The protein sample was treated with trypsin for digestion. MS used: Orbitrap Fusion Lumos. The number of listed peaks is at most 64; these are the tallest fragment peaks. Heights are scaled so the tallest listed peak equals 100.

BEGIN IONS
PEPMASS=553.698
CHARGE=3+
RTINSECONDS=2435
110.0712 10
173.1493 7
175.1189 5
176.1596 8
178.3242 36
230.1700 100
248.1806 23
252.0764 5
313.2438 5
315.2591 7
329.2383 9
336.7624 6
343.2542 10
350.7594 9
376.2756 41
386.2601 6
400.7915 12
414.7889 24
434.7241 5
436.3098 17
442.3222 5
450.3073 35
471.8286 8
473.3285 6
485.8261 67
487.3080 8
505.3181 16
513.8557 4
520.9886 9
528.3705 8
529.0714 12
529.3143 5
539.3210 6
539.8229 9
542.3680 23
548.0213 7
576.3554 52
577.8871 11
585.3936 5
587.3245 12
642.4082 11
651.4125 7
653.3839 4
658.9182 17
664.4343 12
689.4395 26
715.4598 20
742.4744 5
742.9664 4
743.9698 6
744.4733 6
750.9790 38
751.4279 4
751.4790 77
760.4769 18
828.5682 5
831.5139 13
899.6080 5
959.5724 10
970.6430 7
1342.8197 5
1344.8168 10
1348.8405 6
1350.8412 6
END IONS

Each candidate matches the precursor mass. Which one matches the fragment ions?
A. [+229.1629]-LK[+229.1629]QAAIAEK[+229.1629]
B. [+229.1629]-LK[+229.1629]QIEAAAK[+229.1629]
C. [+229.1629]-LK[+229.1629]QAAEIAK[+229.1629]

Chosen: A ([+229.1629]-LK[+229.1629]QAAIAEK[+229.1629]). Matched b and y ions per candidate: 19 for A, 9 for B and 15 for C.

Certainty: very high, 99%
What each peak is: {"intact tag": 230.17, "a1": 315.26, "b1": 343.25, "b2^2+": 350.76, "y1": 376.28, "b3^2+": 414.79, "b4^2+": 450.31, "b5^2+": 485.83, "y2-18": 487.31, "y2": 505.32, "b6^2+": 542.37, "prec-17^3+": 548.02, "y3": 576.36, "b7^2+": 577.89, "b8^2+": 642.41, "y8^2+": 658.92, "y4": 689.44, "y5": 760.48, "b3": 828.57, "y6": 831.51, "b4": 899.61, "y7": 959.57, "b5": 970.64}